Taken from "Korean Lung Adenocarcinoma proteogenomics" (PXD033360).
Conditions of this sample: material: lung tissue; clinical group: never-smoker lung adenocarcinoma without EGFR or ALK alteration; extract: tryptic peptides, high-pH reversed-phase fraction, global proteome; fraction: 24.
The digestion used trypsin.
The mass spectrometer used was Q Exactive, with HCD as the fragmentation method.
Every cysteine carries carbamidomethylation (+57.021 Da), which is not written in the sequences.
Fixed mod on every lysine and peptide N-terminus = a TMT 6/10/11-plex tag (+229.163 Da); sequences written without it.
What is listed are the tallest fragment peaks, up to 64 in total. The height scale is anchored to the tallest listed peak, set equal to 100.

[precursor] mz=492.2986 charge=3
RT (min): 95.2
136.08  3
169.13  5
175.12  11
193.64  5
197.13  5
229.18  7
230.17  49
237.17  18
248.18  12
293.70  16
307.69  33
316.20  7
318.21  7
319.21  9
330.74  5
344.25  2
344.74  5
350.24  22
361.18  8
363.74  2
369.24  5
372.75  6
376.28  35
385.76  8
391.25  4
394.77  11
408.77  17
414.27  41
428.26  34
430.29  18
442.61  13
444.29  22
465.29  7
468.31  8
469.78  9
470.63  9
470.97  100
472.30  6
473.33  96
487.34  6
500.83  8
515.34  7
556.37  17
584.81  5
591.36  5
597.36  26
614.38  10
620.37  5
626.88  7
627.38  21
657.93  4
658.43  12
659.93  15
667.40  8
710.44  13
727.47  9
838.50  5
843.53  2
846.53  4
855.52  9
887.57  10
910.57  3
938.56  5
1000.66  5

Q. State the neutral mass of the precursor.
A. 1473.874 Da, found by subtracting 1.00728 from the m/z and multiplying the difference by 3.

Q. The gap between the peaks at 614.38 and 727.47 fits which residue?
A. The gap equals 113.09 and corresponds to leucine or isoleucine (L/I), which has a residue mass of 113.08.

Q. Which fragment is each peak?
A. 193.64 is b1++; 230.17 is cleaved tag; 237.17 is y2++; 307.69 is b3++; 376.28 is y1; 428.26 is b5++; 468.31 is b2-NH3; 470.97 is p-CH4SO+++; 473.33 is y2; 556.37 is y3-CH4SO; 597.36 is b3-NH3; 614.38 is b3; 620.37 is y3; 710.44 is b4-NH3; 727.47 is b4; 838.50 is b5-NH3; 855.52 is b5; 938.56 is b6-CH4SO

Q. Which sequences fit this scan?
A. RVEIQM(ox)PK (confident)

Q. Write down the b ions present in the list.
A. b1, b3, b4 and b5.

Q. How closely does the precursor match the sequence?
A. The m/z should be 492.2987 in theory, so the error is -0.2 ppm.

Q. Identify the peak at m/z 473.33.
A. Identity of m/z 473.33: y2 - the last 2 residues (PK), charge 1+.